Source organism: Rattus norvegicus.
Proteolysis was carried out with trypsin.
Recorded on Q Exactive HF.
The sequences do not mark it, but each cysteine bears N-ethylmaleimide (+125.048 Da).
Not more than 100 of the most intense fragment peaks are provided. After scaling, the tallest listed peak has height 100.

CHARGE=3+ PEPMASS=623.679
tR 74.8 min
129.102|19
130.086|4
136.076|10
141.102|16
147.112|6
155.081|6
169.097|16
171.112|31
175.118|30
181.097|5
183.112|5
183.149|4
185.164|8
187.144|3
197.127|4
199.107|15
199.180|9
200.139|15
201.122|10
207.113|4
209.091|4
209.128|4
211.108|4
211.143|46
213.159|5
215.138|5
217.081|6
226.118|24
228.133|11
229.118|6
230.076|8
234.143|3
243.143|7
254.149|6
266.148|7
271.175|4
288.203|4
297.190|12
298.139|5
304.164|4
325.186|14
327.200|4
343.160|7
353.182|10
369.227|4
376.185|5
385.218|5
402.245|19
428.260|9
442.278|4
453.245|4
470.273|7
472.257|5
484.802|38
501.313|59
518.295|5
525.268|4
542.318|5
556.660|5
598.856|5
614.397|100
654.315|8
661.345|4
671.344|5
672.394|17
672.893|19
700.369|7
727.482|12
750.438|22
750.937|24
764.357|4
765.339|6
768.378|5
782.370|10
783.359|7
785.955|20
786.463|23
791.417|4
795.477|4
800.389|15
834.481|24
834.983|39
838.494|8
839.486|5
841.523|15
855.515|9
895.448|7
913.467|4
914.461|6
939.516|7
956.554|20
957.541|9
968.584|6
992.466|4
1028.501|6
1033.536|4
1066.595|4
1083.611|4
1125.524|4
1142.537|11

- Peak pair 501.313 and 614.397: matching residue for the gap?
  gap=113.084; residue=leucine or isoleucine (L/I); residue mass=113.084

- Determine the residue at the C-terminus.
  R = arginine.

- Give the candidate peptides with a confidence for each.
  - NKNLNSEIDNILVNLR, firm

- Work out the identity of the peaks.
  175.118	y1
226.118	b2-NH3
243.143	b2
271.175	y2-NH3
288.203	y2
327.200	int(LVN)
343.160	int(IDN)
385.218	y3-NH3
402.245	y3
442.278	a4
453.245	b4-NH3
470.273	b4
501.313	y4
614.397	y5
654.315	b6-NH3
671.344	b6
700.369	y12++
727.482	y6
782.370	b7-H2O
783.359	b7-NH3
791.417	b14++
800.389	b7
841.523	y7
895.448	b8-H2O
913.467	b8
939.516	y8-NH3
956.554	y8
1028.501	b9
1125.524	b10-NH3
1142.537	b10

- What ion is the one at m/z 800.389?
  The ion observed at m/z 800.389 is b7. It represents the first 7 residues (NKNLNSE), charge 1+.

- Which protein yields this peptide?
  Trifunctional enzyme subunit alpha, mitochondrial (Hadha, Q64428), residues 645 to 660.

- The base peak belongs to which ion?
  m/z 614.397 corresponds to y5, i.e. the last 5 residues (LVNLR), charge 1+.